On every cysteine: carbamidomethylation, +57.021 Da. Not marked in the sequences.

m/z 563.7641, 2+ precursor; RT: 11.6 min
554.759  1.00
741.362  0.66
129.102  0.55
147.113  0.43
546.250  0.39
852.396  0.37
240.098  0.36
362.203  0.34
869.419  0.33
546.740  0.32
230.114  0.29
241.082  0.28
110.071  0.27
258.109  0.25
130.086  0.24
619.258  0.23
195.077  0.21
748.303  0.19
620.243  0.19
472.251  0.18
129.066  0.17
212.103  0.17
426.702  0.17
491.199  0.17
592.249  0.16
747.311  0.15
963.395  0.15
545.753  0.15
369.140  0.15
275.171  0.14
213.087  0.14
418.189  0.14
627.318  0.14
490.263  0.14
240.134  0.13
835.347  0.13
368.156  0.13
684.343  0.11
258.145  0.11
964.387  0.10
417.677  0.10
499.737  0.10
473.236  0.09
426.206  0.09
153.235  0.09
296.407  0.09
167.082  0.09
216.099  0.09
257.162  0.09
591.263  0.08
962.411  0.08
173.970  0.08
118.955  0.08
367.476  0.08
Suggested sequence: QEQGGHQSQK (prob. 99%)
Molecular formula: C44H71N17O18 | Precursor mass error: -2.4 ppm | Bond coverage: 9 of 9 | Precursor neutral mass: 1125.514 Da | Specificity: one end was not made by the enzyme | Stretches of unproven order: none
What each peak is:
147.113: y1 +K
275.171: y2 +Q
362.203: y3 +S
490.263: y4 +Q
627.318: y5 +H
684.343: y6 +G
741.362: y7 +G
869.419: y8 +Q
499.737: y9(2+) +E
258.109: b2 +QE
129.102: y1-18
130.086: y1-17
257.162: y2-18
258.145: y2-17
472.251: y4-18
473.236: y4-17
852.396: y8-17
426.206: y8-18(2+)
426.702: y8-17(2+)
240.098: b2-18
241.082: b2-17
368.156: b3-18
369.140: b3-17
619.258: b6-18
620.243: b6-17
747.311: b7-18
748.303: b7-17
417.677: b8-18(2+)
962.411: b9-18
963.395: b9-17
230.114: a2
554.759: precursor-18(2+)
216.099: internal QS
110.071: immonium H

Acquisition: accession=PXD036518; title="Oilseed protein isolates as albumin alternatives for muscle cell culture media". Sample conditions: organism: Glycine max; material: soybean protein isolate; extract: alkaline extraction, acid precipitation, soluble at pH 7.2, ultrafiltration 3 kDa. Protein digestion was performed with trypsin. The mass spectrometer used was Orbitrap Exploris 480, with HCD as the fragmentation method.